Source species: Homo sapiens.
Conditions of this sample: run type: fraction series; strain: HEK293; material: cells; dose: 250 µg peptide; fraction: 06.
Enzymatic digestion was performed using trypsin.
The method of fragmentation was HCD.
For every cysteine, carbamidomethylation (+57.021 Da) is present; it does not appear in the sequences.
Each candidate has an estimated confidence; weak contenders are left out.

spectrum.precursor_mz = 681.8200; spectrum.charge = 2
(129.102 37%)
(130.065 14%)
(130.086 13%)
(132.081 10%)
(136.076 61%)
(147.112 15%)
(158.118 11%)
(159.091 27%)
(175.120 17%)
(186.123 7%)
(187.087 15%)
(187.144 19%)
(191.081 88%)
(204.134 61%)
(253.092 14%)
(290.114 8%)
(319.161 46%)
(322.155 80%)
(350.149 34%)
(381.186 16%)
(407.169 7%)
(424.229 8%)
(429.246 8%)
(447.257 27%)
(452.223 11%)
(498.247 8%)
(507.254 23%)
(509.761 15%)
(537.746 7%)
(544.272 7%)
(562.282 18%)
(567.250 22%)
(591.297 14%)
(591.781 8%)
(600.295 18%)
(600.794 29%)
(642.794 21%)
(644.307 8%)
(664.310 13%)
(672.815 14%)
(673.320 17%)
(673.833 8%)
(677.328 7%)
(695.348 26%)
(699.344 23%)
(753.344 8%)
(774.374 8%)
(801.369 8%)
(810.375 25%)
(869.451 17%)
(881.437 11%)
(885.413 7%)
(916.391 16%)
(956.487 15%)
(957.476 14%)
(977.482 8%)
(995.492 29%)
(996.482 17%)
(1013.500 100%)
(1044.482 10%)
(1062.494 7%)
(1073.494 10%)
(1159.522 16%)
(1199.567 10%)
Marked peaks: 147.112 y1 +K | 204.134 y2 +G | 319.161 y3 +N(deam) | 447.257 y4 +K | 562.282 y5 +D | 699.344 y6 +H | 869.451 y8 +GL | 956.487 y9 +S | 1013.500 y10 +G | 507.254 y10^2 | 1199.567 y11 +W | 600.295 y11^2 | 350.149 b2 +YW | 407.169 b3 +G | 664.310 b6 +SGL | 801.369 b7 +H | 916.391 b8 +D | 1044.482 b9 +K | 1159.522 b10 +N(deam) | 129.102 y1-18 | 130.086 y1-17 | 186.123 y2-18 | 429.246 y4-18 | 544.272 y5-18 | 995.492 y10-18 | 996.482 y10-17 | 498.247 y10-18^2 | 591.297 y11-18^2 | 591.781 y11-17^2 | 322.155 a2 | 672.815 prec-18^2 | 673.320 prec-17^2 | 253.092 internal-HD | 381.186 internal-HDK | 136.076 immonium Y | 159.091 immonium W
ID: YWGSGLHDKN(deam)GK [near certain]
Mods: deamidation on N10; Molecular formula: C61H87N17O19; Calculated mass: 1361.6364 Da; Cleavages seen: 10 of 11; Source protein: Serine/threonine-protein kinase VRK1 (VRK1, Q99986); Position in protein: 113-124; Residues the ladder does not order: G5-L6